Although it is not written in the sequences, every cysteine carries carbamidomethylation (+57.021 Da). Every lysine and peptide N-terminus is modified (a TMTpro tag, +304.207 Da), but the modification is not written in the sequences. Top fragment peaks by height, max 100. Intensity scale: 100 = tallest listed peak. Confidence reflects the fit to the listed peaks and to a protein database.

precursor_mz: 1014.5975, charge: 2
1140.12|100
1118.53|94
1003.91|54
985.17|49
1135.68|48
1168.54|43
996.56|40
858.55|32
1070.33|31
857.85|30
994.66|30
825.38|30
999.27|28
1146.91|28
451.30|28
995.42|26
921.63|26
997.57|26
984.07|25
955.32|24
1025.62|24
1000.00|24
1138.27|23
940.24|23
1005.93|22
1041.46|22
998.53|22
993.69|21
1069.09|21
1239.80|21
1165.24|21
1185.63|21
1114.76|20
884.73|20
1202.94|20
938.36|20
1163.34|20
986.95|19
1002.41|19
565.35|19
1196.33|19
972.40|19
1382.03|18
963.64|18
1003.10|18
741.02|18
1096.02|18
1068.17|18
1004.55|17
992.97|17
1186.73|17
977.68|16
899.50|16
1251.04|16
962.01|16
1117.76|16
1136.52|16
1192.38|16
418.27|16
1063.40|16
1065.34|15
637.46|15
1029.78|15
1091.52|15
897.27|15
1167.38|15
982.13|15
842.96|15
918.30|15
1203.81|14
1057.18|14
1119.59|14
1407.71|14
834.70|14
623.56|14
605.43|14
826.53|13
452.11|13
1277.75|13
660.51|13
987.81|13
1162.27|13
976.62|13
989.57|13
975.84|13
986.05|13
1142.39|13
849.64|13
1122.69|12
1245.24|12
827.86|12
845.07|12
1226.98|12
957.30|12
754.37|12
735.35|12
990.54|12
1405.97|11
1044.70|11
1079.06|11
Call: LIEETISIAMATK
Assignment confidence: 0.99
Other contenders: none found
PTMs: only the fixed ones; Calculated mass: 2027.1834 Da; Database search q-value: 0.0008; From protein: Golgi SNAP receptor complex member 1 (GOSR1, O95249); Observed mass: 2027.180 Da; Order not fixed by the main ion series: I2-E3, T5-I6, A11-T12
Peak identities: y1 +K = 451.30 | y3 +AT = 623.56 | y4 +M = 754.37 | y5 +A = 825.38 | y6 +I = 938.36 | y7 +S = 1025.62 | y9 +TI = 1239.80 | b1 +L = 418.27 | b3 +IE = 660.51 | b8-H2O = 1185.63 | y5 iso1 = 826.53 | b8-H2O iso1 = 1186.73

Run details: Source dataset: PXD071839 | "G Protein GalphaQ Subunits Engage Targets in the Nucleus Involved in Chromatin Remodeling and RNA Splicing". The sample analysed here came from Homo sapiens. Conditions of this sample: strain: HEK293A; material: cells; extract: streptavidin pulldown of biotinylated proteins; multiplexed conditions: Galphaq(Q209L)-TurboID, Galphaq(wild type)-TurboID, TurboID-CaaX control. Protein cleavage by trypsin. Acquired on Orbitrap Fusion with CID. Fragments were measured at unit resolution, so match them within 0.5 m/z.